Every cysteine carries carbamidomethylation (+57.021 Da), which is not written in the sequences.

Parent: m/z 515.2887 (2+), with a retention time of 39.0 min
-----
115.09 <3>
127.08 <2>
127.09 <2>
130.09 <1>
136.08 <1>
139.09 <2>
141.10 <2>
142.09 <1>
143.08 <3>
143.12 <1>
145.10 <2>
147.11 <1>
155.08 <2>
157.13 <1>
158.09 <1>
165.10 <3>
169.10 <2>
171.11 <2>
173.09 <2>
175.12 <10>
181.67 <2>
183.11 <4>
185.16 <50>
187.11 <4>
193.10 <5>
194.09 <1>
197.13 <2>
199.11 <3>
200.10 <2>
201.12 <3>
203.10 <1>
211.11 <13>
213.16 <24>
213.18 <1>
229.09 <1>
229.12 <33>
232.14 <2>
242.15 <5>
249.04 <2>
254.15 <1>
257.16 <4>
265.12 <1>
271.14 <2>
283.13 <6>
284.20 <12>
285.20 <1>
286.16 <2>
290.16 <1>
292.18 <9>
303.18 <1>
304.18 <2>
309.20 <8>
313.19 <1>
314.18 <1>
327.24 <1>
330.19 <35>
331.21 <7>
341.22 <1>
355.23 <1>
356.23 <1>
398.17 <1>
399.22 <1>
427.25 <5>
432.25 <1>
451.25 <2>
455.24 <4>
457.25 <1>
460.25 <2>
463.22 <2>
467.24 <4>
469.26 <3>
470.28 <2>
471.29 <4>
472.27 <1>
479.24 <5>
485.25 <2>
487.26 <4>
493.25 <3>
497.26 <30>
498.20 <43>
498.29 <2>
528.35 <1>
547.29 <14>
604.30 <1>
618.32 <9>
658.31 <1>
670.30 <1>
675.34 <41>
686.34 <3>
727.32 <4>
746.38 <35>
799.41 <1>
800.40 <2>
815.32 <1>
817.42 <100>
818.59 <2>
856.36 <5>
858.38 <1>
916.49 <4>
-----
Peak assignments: y1 at 175.12 | y2 at 232.14 | y3 at 331.21 | y4 at 460.25 | y5 at 547.29 | y6 at 618.32 | y7 at 675.34 | y8 at 746.38 | y9 at 817.42 | y10 at 916.49 | b2 at 213.16 | b3 at 284.20 | b4 at 355.23 | y1-NH3 at 158.09 | y3-NH3 at 314.18 | y7-NH3 at 658.31 | y9-H2O at 799.41 | y9-NH3 at 800.40 | a2 at 185.16 | a4 at 327.24 | AA-CO internal at 115.09 | AA internal at 143.08 | VA-CO internal at 143.12 | VA internal at 171.11 | AAG internal at 200.10 | EV-CO internal at 201.12 | EV-H2O internal at 211.11 | EV internal at 229.12 | VAA internal at 242.15 | AAGA internal at 271.14
Plausible peptides: {"LVAAGASEVGR": 0.99}
PTMs: none
Molecular formula: C43H76N14O15
Intensity explained: 59%
Cleavages seen: 10 of 10
Precursor neutral mass: 1028.563 Da

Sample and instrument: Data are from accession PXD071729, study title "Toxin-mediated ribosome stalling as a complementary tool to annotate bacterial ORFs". Taxon: Mycobacterium tuberculosis H37Rv. The digest was prepared with trypsin. Spectra from Orbitrap Eclipse.